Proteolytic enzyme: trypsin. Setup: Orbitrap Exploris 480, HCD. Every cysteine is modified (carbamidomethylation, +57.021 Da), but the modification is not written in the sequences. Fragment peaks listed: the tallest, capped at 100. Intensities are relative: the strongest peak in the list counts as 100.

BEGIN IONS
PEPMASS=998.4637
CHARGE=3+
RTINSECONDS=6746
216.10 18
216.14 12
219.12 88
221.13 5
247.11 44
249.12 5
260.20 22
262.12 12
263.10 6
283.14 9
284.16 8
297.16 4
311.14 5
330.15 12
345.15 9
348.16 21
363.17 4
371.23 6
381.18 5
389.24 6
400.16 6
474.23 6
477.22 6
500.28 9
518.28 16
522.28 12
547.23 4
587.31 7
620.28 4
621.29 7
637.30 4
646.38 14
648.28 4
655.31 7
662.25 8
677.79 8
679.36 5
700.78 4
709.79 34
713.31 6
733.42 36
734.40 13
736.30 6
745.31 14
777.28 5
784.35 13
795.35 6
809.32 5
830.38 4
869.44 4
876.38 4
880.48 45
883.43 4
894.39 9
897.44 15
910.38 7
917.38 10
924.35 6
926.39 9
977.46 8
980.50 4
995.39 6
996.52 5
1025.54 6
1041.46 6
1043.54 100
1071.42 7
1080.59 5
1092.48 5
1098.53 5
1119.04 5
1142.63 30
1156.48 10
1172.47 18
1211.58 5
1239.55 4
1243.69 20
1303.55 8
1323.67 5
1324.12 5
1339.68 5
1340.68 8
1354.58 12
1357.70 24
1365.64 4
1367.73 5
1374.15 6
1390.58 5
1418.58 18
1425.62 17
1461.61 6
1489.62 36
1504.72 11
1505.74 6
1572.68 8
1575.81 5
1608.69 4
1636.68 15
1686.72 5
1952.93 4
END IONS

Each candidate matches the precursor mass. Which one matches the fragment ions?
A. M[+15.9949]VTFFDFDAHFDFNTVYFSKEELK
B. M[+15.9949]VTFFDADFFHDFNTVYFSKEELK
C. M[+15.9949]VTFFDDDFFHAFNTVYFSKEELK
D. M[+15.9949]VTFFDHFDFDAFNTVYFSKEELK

M[+15.9949]VTFFDHFDFDAFNTVYFSKEELK, option D.

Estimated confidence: near certain
Peak labels: 260.20 = y2 +LK, 389.24 = y3 +E, 518.28 = y4 +E, 646.38 = y5 +K, 733.42 = y6 +S, 880.48 = y7 +F, 1043.54 = y8 +Y, 522.28 = y8^2, 1357.70 = y11 +NTV, 1575.81 = y13 +AF, 1952.93 = y16 +DFD, 1119.04 = y18^2 +HF, 1374.15 = y22^2, 247.11 = b2 +M[+15.9949]V, 348.16 = b3 +T, 894.39 = b7, 1041.46 = b8 +F, 1156.48 = b9 +D, 1303.55 = b10 +F, 1418.58 = b11 +D, 709.79 = b11^2, 1489.62 = b12 +A, 745.31 = b12^2, 1636.68 = b13 +F, 926.39 = b15^2 +NT, 371.23 = y3-18, 500.28 = y4-18, 1025.54 = y8-18, 1340.68 = y11-17, 1365.64 = y22-17^2, 284.16 = b3-64, 330.15 = b3-18, 477.22 = b4-18, 876.38 = b7-18, 1092.48 = b9-64, 1239.55 = b10-64, 1354.58 = b11-64, 700.78 = b11-18^2, 1425.62 = b12-64, 736.30 = b12-18^2, 1572.68 = b13-64, 1686.72 = b14-64, 917.38 = b15-18^2, 219.12 = a2, 1390.58 = a11, 1608.69 = a13, 216.10 = NT internal, 216.14 = SK internal, 221.13 = TF-28 internal, 249.12 = TF internal, 262.12 = FN internal, 263.10 = FD internal, 283.14 = YF-28 internal, 311.14 = YF internal, 345.15 = FNT-18 internal, 363.17 = FNT internal, 400.16 = FDH internal, 547.23 = FFDH internal